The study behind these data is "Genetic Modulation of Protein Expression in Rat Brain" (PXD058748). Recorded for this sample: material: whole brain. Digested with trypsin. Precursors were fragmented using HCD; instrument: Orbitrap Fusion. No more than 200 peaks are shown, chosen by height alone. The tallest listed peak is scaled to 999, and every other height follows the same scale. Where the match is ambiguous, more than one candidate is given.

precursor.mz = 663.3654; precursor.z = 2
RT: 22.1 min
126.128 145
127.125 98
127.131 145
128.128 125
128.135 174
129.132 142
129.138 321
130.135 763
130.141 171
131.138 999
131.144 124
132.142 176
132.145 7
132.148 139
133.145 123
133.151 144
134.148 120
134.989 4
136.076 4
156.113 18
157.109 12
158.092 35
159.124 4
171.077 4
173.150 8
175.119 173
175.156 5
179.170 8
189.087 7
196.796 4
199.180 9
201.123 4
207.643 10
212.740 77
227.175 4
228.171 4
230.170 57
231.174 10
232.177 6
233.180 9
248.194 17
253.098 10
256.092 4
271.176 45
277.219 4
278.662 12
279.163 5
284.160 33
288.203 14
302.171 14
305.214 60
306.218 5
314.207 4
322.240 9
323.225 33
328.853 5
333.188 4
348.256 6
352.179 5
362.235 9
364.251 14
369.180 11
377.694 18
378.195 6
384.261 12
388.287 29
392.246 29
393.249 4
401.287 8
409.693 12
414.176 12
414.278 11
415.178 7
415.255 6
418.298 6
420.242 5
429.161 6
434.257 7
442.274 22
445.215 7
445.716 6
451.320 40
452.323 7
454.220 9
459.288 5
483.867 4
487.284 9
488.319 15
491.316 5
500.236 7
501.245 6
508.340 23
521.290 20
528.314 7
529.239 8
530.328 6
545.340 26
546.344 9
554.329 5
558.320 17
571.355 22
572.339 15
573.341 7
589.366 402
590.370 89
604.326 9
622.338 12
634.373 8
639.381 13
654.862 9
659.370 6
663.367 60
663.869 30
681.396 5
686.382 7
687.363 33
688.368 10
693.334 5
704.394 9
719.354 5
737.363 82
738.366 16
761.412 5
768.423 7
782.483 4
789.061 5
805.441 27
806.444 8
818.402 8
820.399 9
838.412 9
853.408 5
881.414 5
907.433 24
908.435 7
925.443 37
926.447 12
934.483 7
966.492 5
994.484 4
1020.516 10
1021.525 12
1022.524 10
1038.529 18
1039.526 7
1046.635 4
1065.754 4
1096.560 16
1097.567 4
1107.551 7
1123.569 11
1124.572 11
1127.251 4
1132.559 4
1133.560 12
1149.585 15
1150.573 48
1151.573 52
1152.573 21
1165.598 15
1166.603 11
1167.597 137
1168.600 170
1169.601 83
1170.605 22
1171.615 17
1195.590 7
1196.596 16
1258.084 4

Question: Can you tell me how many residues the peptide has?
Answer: It has 9 residues.

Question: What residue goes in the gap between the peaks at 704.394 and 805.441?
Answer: The gap is 101.047, which matches threonine (T), residue mass 101.048.

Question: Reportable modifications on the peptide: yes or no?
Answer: Yes. On the peptide: a TMTpro tag on the N-terminus.

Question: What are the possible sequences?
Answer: [TMTpro]-SETDTSLIR, secure, 99%

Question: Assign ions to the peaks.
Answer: 175.119 y1; 288.203 y2; 401.287 y3; 488.319 y4; 589.366 y5; 704.394 y6; 805.441 y7; 934.483 y8; 392.246 b1; 521.290 b2; 622.338 b3; 737.363 b4; 838.412 b5; 925.443 b6; 1038.529 b7; 157.109 y1-H2O; 158.092 y1-NH3; 271.176 y2-NH3; 384.261 y3-NH3; 571.355 y5-H2O; 572.339 y5-NH3; 686.382 y6-H2O; 687.363 y6-NH3; 604.326 b3-H2O; 719.354 b4-H2O; 820.399 b5-H2O; 907.433 b6-H2O; 1020.516 b7-H2O; 364.251 a1; 663.367 prec++; 171.077 TS-H2O internal; 189.087 TS internal; 199.180 LI-CO internal; 201.123 SL internal; 227.175 LI internal; 284.160 TSL-H2O internal; 302.171 TSL internal; 314.207 SLI internal; 415.255 TSLI internal; 305.214 whole tag; 126.128 reporter ion; 127.125 reporter ion; 127.131 reporter ion; 128.128 reporter ion; 128.135 reporter ion; 129.132 reporter ion; 129.138 reporter ion; 130.135 reporter ion; 130.141 reporter ion; 131.138 reporter ion; 131.144 reporter ion; 132.142 reporter ion; 132.145 reporter ion; 132.148 reporter ion; 133.145 reporter ion; 133.151 reporter ion; 134.148 reporter ion; 306.218 whole tag isotope; 393.249 b1 isotope; 573.341 y5-NH3 isotope; 590.370 y5 isotope; 663.869 prec++ isotope; 688.368 y6-NH3 isotope; 738.366 b4 isotope; 806.444 y7 isotope; 908.435 b6-H2O isotope; 926.447 b6 isotope; 1021.525 b7-H2O isotope; 1022.524 b7-H2O 2nd isotope; 1039.526 b7 isotope

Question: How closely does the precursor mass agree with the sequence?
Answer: Taking 663.3652 as the calculated m/z, the error equals +0.3 ppm.